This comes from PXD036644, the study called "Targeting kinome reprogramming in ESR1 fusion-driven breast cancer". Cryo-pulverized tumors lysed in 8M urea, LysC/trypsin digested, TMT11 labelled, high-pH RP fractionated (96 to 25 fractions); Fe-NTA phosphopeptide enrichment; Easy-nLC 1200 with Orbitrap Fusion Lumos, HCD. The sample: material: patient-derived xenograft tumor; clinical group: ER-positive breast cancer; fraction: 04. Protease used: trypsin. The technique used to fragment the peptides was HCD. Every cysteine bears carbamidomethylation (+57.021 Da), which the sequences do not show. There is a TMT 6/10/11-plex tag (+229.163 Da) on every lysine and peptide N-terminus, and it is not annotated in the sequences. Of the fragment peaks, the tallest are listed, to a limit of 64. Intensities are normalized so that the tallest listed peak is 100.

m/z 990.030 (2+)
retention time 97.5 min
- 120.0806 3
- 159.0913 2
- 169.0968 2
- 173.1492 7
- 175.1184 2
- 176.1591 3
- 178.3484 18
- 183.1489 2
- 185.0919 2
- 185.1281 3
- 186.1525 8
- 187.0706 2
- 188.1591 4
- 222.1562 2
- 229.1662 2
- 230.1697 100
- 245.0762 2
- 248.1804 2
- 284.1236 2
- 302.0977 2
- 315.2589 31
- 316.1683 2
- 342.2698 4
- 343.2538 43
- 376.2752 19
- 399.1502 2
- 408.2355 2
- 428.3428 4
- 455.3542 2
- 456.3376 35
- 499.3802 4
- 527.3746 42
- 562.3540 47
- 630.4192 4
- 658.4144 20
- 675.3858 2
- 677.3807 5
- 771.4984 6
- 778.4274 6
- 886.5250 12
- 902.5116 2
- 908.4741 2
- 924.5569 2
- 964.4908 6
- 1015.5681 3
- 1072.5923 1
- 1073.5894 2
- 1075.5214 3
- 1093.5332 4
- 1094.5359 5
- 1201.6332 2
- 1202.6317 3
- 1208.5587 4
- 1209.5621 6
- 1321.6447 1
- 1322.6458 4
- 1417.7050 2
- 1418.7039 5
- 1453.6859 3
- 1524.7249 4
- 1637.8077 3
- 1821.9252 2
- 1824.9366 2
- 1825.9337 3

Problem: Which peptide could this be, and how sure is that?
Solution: ILAMIDEGETDWK [0.99]

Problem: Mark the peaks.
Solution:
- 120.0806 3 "none"
- 159.0913 2 "Imm-W"
- 169.0968 2 "none"
- 173.1492 7 "none"
- 175.1184 2 "none"
- 176.1591 3 "none"
- 178.3484 18 "none"
- 183.1489 2 "none"
- 185.0919 2 "none"
- 185.1281 3 "int LA"
- 186.1525 8 "none"
- 187.0706 2 "int EG"
- 188.1591 4 "none"
- 222.1562 2 "none"
- 229.1662 2 "none"
- 230.1697 100 "cleaved tag"
- 245.0762 2 "int DE"
- 248.1804 2 "none"
- 284.1236 2 "none"
- 302.0977 2 "int DEG"
- 315.2589 31 "a1"
- 316.1683 2 "int LAM"
- 342.2698 4 "none"
- 343.2538 43 "b1"
- 376.2752 19 "y1"
- 399.1502 2 "none"
- 408.2355 2 "none"
- 428.3428 4 "a2"
- 455.3542 2 "none"
- 456.3376 35 "b2"
- 499.3802 4 "a3"
- 527.3746 42 "b3"
- 562.3540 47 "y2"
- 630.4192 4 "a4"
- 658.4144 20 "b4"
- 675.3858 2 "none"
- 677.3807 5 "y3"
- 771.4984 6 "b5"
- 778.4274 6 "y4"
- 886.5250 12 "b6"
- 902.5116 2 "none"
- 908.4741 2 "none"
- 924.5569 2 "none"
- 964.4908 6 "y6"
- 1015.5681 3 "b7"
- 1072.5923 1 "b8"
- 1073.5894 2 "b8 isotope"
- 1075.5214 3 "y7-H2O"
- 1093.5332 4 "y7"
- 1094.5359 5 "y7 isotope"
- 1201.6332 2 "b9"
- 1202.6317 3 "none"
- 1208.5587 4 "y8"
- 1209.5621 6 "none"
- 1321.6447 1 "y9"
- 1322.6458 4 "none"
- 1417.7050 2 "b11"
- 1418.7039 5 "none"
- 1453.6859 3 "none"
- 1524.7249 4 "none"
- 1637.8077 3 "none"
- 1821.9252 2 "none"
- 1824.9366 2 "none"
- 1825.9337 3 "none"

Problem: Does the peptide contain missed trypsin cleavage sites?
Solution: No site was missed.

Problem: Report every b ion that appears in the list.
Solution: b1, b2, b3, b4, b5, b6, b7, b8, b9 and b11.